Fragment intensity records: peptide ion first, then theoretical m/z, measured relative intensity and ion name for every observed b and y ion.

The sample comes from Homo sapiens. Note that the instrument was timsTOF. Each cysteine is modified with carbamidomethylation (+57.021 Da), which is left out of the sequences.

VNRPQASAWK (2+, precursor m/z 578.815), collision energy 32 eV
333.192: 5034 [y2+] / 370.220: 8389 [b3+] / 404.229: 3892 [y3+] / 467.272: 4094 [b4+] / 491.261: 5303 [y4+] / 562.298: 2416 [y5+] /
666.368: 9126 [b6+] / 753.400: 10000 [b7+] / 787.410: 1946 [y7+] / 824.437: 5034 [b8+] / 943.511: 7651 [y8+] / 1010.517: 3557 [b9+] /
1057.554: 2281 [y9+]

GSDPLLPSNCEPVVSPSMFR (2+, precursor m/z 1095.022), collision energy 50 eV
453.228: 7075 [y3+] / 470.225: 5376 [b5+] / 583.309: 10000 [b6+] / 680.361: 7734 [b7+] / 724.345: 5474 [y6+] / 767.393: 5190 [b8+] /
1019.534: 8491 [y9+]

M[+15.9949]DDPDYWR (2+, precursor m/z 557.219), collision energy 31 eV
263.070: 2207 [b2+] / 361.198: 2817 [y2+] / 378.097: 2065 [b3+] / 524.262: 10000 [y3+] / 639.289: 2817 [y4+] / 736.341: 6011 [y5+] /
851.368: 3428 [y6+] / 966.395: 3286 [y7+]

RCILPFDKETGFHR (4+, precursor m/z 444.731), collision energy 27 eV
312.178: 4546 [y2+] / 317.139: 3896 [b2+] / 430.223: 10000 [b3+] / 437.730: 2467 [y7++] / 459.246: 2642 [y3+] / 495.244: 2251 [y8++] /
516.268: 3896 [y4+] / 543.307: 4849 [b4+] / 568.778: 4114 [y9++] / 617.304: 995 [y10++] / 617.315: 6841 [y5+] / 673.846: 3291 [y11++] /
746.358: 6362 [y6+] / 874.453: 6235 [y7+] / 902.455: 2944 [b7+] / 989.480: 1082 [y8+] / 1136.548: 1342 [y9+]

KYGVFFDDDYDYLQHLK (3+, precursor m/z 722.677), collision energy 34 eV
260.197: 6309 [y2+] / 292.166: 2717 [b2+] / 397.256: 3010 [y3+] / 401.235: 2281 [y6++] / 448.255: 10000 [b4+] / 458.748: 3835 [y7++] /
525.314: 3835 [y4+] / 540.280: 4758 [y8++] / 595.324: 4709 [b5+] / 638.398: 2622 [y5+] / 712.820: 3154 [y11++] / 742.392: 1942 [b6+] /
801.462: 2524 [y6+] / 821.359: 4709 [b13++] / 857.419: 2815 [b7+] / 859.888: 2087 [y13++] / 916.489: 1505 [y7+] / 972.446: 1893 [b8+] /
1010.460: 1650 [b16++] / 1019.465: 3154 [y16++] / 1079.552: 2913 [y8+] / 1087.473: 4563 [b9+] / 1309.606: 1554 [y10+] / 1365.563: 1213 [b11+]

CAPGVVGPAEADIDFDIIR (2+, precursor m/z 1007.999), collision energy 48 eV
329.128: 6543 [b3+] / 386.149: 4812 [b4+] / 401.287: 3909 [y3+] / 485.218: 9097 [b5+] / 516.314: 7368 [y4+] / 584.286: 10000 [b6+] /
641.308: 6240 [b7+] / 663.382: 8799 [y5+] / 778.409: 5112 [y6+] / 891.493: 827 [y7+] / 1006.520: 3760 [y8+] / 1009.477: 1654 [b11+] /
1077.557: 4285 [y9+] / 1206.600: 5112 [y10+] / 1277.637: 827 [y11+] / 1374.690: 3232 [y12+] / 1431.711: 4812 [y13+] / 1530.780: 1654 [y14+] /
1629.848: 902 [y15+]

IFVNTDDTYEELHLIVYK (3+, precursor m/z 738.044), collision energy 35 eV
261.160: 4026 [b2+] / 409.245: 10000 [y3+] / 522.329: 2766 [y4+] / 704.380: 1510 [y11++] / 772.472: 2705 [y6+] / 789.360: 3774 [b13++] /
869.930: 2390 [y14++] / 885.556: 2893 [y7+] / 951.978: 4341 [b16++] / 976.486: 5156 [y16++] / 1050.020: 5220 [y17++] / 1407.752: 2201 [y11+]

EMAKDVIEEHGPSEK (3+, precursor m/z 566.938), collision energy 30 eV
261.090: 5850 [b2+] / 327.664: 9150 [y6++] / 332.127: 6694 [b3+] / 363.187: 3728 [y3+] / 392.185: 6777 [y7++] / 456.707: 5083 [y8++] /
460.240: 8477 [y4+] / 513.249: 9575 [y9++] / 517.262: 7881 [y5+] / 562.783: 10000 [y10++] / 575.249: 7119 [b5+] / 591.777: 5337 [b10++] /
620.287: 4238 [b11++] / 620.296: 6187 [y11++] / 654.321: 7798 [y6+] / 674.318: 6694 [b6+] / 684.344: 9150 [y12++] / 712.330: 6777 [b13++] /
719.862: 8389 [y13++] / 783.363: 3982 [y7+] / 785.383: 5083 [y14++] / 787.402: 4832 [b7+] / 912.406: 4832 [y8+] / 916.444: 4321 [b8+] /
1025.490: 4153 [y9+] / 1045.487: 4153 [b9+] / 1239.567: 4492 [b11+]

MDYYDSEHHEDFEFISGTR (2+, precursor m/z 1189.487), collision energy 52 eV
410.138: 8311 [b3+] / 420.220: 9092 [y4+] / 688.228: 10000 [b5+] / 956.484: 2338 [y8+] / 1041.362: 7534 [b8+] / 1200.553: 1169 [y10+]